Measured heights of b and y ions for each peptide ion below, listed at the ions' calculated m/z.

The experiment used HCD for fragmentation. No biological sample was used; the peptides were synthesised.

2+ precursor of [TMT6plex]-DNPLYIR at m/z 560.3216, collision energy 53
- 175.1190: 0.41 y(1)
- 288.2030: 0.05 y(2)
- 345.1971: 0.60 b(1)
- 451.2664: 0.02 y(3)
- 459.2401: 1.00 b(2)
- 556.2928: 0.19 b(3)
- 661.4032: 0.02 y(5)
- 669.3769: 0.03 b(4)
- 775.4461: 0.02 y(6)

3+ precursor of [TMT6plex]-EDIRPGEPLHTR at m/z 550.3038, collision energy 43
- 175.1190: 0.34 y(1)
- 207.1164: 0.02 y(3)²⁺
- 276.1666: 0.08 y(2)
- 312.1848: 0.04 y(5)²⁺
- 359.2128: 0.17 b(1)
- 372.2161: 0.06 b(4)²⁺
- 413.2256: 0.08 y(3)
- 449.2532: 0.04 b(6)²⁺
- 453.7432: 0.04 y(8)²⁺
- 474.2397: 1.00 b(2)
- 513.7745: 0.09 b(7)²⁺
- 526.3096: 0.06 y(4)
- 531.7938: 0.03 y(9)²⁺
- 562.3009: 0.09 b(8)²⁺
- 587.3238: 0.10 b(3)
- 588.3358: 0.46 y(10)²⁺
- 618.8429: 0.10 b(9)²⁺
- 623.3624: 0.38 y(5)
- 645.8493: 0.02 y(11)²⁺
- 687.3724: 0.03 b(10)²⁺
- 737.8962: 0.03 b(11)²⁺
- 809.4265: 0.07 y(7)
- 906.4792: 0.35 y(8)

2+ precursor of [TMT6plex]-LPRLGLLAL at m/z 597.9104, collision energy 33
- 132.1019: 0.12 y(1)
- 203.1390: 0.33 y(2)
- 316.2231: 0.04 y(3)
- 343.2543: 0.73 b(1)
- 355.2498: 0.05 b(4)²⁺
- 383.7605: 0.05 b(5)²⁺
- 440.3070: 0.12 b(2)
- 496.8445: 0.59 b(7)²⁺
- 532.3631: 1.00 b(8)²⁺
- 596.4081: 0.04 b(3)
- 599.4127: 0.03 y(6)
- 852.5665: 0.65 y(8)
- 879.5977: 0.07 b(6)
- 992.6818: 0.11 b(7)
- 1063.7189: 0.04 b(8)

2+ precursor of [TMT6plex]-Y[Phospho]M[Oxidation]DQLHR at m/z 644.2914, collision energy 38
- 175.1190: 1.00 y(1)
- 312.1779: 0.25 y(2)
- 425.2619: 0.11 y(3)
- 473.1999: 0.12 b(1)
- 553.3205: 0.90 y(4)
- 557.2355: 0.02 b(6)²⁺
- 668.3475: 0.07 y(5)
- 735.2622: 0.18 b(3)
- 863.3208: 0.07 b(4)
- 976.4048: 0.08 b(5)
- 1113.4637: 0.06 b(6)

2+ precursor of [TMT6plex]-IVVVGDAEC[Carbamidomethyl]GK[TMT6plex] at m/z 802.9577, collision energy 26
- 343.2543: 0.92 b(1)
- 376.2757: 0.31 y(1)
- 433.2972: 0.14 y(2)
- 442.3227: 0.72 b(2)
- 541.3911: 0.87 b(3)
- 593.3278: 0.26 y(3)
- 640.4595: 0.73 b(4)
- 697.4810: 0.17 b(5)
- 722.3704: 0.12 y(4)
- 793.4075: 0.89 y(5)
- 812.5079: 0.64 b(6)
- 908.4345: 0.18 y(6)
- 965.4559: 1.00 y(7)
- 1012.5876: 0.19 b(8)
- 1064.5244: 0.82 y(8)
- 1163.5928: 0.53 y(9)
- 1229.6398: 0.12 b(10)
- 1262.6613: 0.76 y(10)

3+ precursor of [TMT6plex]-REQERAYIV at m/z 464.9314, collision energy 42
- 118.0863: 0.83 y(1)
- 193.6393: 0.50 b(1)²⁺
- 231.1703: 0.28 y(2)
- 258.1606: 0.22 b(2)²⁺
- 322.1899: 0.17 b(3)²⁺
- 386.2713: 0.11 b(1)
- 386.7112: 0.83 b(4)²⁺
- 464.7617: 0.56 b(5)²⁺
- 465.2708: 1.00 y(4)
- 500.2803: 0.33 b(6)²⁺
- 515.3139: 0.22 b(2)
- 581.8120: 0.44 b(7)²⁺
- 772.4151: 0.28 b(4)
- 878.4730: 0.11 y(7)
- 1007.5156: 0.11 y(8)

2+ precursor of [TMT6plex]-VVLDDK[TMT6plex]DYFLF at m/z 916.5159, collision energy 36
- 166.0863: 0.03 y(1)
- 329.2386: 0.45 b(1)
- 428.3070: 0.32 b(2)
- 541.3911: 0.14 b(3)
- 564.8551: 0.05 b(6)²⁺
- 622.3685: 1.00 b(7)²⁺
- 656.4180: 0.36 b(4)
- 703.9002: 0.45 b(8)²⁺
- 771.4450: 0.38 b(5)
- 777.4344: 0.67 b(9)²⁺
- 833.9764: 0.33 b(10)²⁺
- 1061.5869: 0.23 y(6)
- 1176.6139: 0.18 y(7)
- 1243.7299: 0.04 b(7)
- 1291.6407: 0.12 y(8)
- 1404.7249: 0.12 y(9)
- 1503.7932: 0.16 y(10)

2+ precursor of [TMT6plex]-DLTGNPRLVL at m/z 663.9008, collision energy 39
- 132.1019: 0.02 y(1)
- 231.1703: 0.14 y(2)
- 345.1971: 0.88 b(1)
- 458.2812: 0.25 b(2)
- 492.2772: 0.84 b(7)²⁺
- 500.3555: 0.02 y(4)
- 548.8193: 0.17 b(8)²⁺
- 559.3289: 0.22 b(3)
- 597.4083: 0.25 y(5)
- 616.3503: 0.33 b(4)
- 711.4512: 0.04 y(6)
- 730.3933: 1.00 b(5)
- 768.4727: 0.12 y(7)
- 827.4460: 0.05 b(6)
- 869.5203: 0.24 y(8)
- 982.6044: 0.44 y(9)

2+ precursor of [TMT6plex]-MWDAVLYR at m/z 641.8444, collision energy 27
- 175.1190: 0.36 y(1)
- 338.1823: 0.03 y(2)
- 361.2107: 0.20 b(1)
- 451.2664: 0.03 y(3)
- 547.2900: 0.05 b(2)
- 550.3348: 0.02 y(4)
- 621.3719: 0.91 y(5)
- 662.3170: 1.00 b(3)
- 733.3541: 0.09 b(4)
- 736.3988: 0.07 y(6)
- 832.4225: 0.19 b(5)
- 922.4781: 0.15 y(7)
- 945.5065: 0.25 b(6)
- 1108.5698: 0.11 b(7)

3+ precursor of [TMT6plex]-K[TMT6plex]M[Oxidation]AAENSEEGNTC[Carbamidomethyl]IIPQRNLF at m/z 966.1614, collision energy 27
- 387.7165: 0.04 y(6)²⁺
- 503.2938: 0.05 b(5)²⁺
- 549.3143: 0.03 y(4)
- 560.3152: 0.05 b(6)²⁺
- 603.8313: 0.04 b(7)²⁺
- 668.3526: 0.10 b(8)²⁺
- 677.3729: 0.02 y(5)
- 732.8739: 0.18 b(9)²⁺
- 761.3846: 0.04 b(10)²⁺
- 774.4257: 1.00 y(6)
- 818.4061: 0.14 b(11)²⁺
- 868.9299: 0.12 b(12)²⁺
- 887.5098: 0.21 y(7)
- 948.9453: 0.15 b(13)²⁺
- 1000.5938: 0.07 y(8)
- 1005.4872: 0.33 b(14)²⁺
- 1062.0293: 0.53 b(15)²⁺
- 1160.6245: 0.09 y(9)
- 1261.6721: 0.04 y(10)
- 1432.7366: 0.04 y(12)

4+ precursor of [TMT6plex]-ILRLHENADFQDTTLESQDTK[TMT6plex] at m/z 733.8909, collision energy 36
- 239.1653: 0.01 y(2)²⁺
- 288.1990: 0.01 b(5)³⁺
- 306.7234: 0.01 b(3)²⁺
- 343.2543: 0.08 b(1)
- 369.2275: 0.04 b(7)³⁺
- 376.2757: 0.25 y(1)
- 431.2488: 0.06 b(9)³⁺
- 431.7949: 0.07 b(5)²⁺
- 456.3383: 0.02 b(2)
- 477.3234: 0.32 y(2)
- 480.2717: 0.01 b(10)³⁺
- 496.3161: 0.08 b(6)²⁺
- 553.3376: 0.18 b(7)²⁺
- 588.8561: 0.09 b(8)²⁺
- 592.3503: 0.20 y(3)
- 612.4395: 0.03 b(3)
- 646.3696: 1.00 b(9)²⁺
- 719.9039: 0.13 b(10)²⁺
- 720.4089: 0.13 y(4)
- 725.5235: 0.01 b(4)

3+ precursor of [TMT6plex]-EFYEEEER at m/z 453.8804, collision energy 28
- 175.1190: 0.83 y(1)
- 304.1616: 0.89 y(2)
- 433.2041: 0.92 y(3)
- 562.2467: 1.00 y(4)
- 669.3445: 0.09 b(3)
- 691.2893: 0.77 y(5)
- 798.3871: 0.02 b(4)

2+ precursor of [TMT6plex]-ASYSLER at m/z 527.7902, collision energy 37
- 175.1190: 1.00 y(1)
- 301.2073: 0.15 b(1)
- 304.1616: 0.04 y(2)
- 388.2393: 0.10 b(2)
- 417.2456: 0.02 y(3)
- 504.2776: 0.05 y(4)
- 551.3027: 0.19 b(3)
- 638.3347: 0.53 b(4)
- 667.3409: 0.04 y(5)
- 751.4188: 0.32 b(5)
- 754.3730: 0.17 y(6)
- 880.4614: 0.31 b(6)